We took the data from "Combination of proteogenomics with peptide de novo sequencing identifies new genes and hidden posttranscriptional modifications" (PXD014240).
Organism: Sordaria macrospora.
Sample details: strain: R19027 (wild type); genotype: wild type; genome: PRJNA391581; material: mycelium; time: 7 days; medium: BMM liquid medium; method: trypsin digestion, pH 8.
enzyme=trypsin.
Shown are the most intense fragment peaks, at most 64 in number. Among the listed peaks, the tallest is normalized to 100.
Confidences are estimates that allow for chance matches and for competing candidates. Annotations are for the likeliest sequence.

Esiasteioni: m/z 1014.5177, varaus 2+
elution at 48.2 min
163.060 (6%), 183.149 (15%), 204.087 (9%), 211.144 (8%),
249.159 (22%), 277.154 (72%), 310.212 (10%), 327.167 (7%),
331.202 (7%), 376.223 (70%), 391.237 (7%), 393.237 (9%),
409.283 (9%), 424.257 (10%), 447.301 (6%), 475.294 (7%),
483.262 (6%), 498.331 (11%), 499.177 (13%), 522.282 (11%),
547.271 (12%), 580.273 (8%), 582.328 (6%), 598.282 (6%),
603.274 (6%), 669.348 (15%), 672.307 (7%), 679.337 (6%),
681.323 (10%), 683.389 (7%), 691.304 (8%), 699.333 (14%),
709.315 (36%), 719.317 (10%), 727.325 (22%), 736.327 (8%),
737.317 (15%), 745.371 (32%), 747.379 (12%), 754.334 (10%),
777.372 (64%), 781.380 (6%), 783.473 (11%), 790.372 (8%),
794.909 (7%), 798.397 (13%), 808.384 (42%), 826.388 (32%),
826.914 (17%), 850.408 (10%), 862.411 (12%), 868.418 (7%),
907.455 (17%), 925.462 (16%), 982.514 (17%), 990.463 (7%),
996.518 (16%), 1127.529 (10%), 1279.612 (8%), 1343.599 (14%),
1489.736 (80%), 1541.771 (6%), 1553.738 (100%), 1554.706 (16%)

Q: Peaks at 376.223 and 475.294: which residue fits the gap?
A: Difference 99.071, in line with valine (V) (residue mass 99.068).

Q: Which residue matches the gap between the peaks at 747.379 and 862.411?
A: The difference is 115.032, which corresponds to aspartate (D), residue mass 115.027.

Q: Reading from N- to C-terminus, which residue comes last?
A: Arginine (R)

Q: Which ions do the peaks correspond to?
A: a2 = 249.159 | b2 = 277.154 | internal VPI = 310.212 | b3 = 376.223 | internal LVVP = 409.283 | b4 = 475.294 | y5 = 547.271 | y12^2 = 672.307 | y14-CH4SO^2 = 745.371 | y7 = 747.379 | y14^2 = 777.372 | y15-CH4SO^2 = 794.909 | y15^2 = 826.914 | y8 = 862.411 | p-CH4SO^2 = 982.514 | y9 = 990.463 | y10 = 1127.529 | y12 = 1343.599 | y14-CH4SO = 1489.736 | y14 = 1553.738

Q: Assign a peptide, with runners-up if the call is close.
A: YLVVPISEHQDTVGPM(+15.99)AR (99%)

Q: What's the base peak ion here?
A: The peak at m/z 1553.738 is y14: the last 14 residues (PISEHQDTVGPMAR), charge 1+.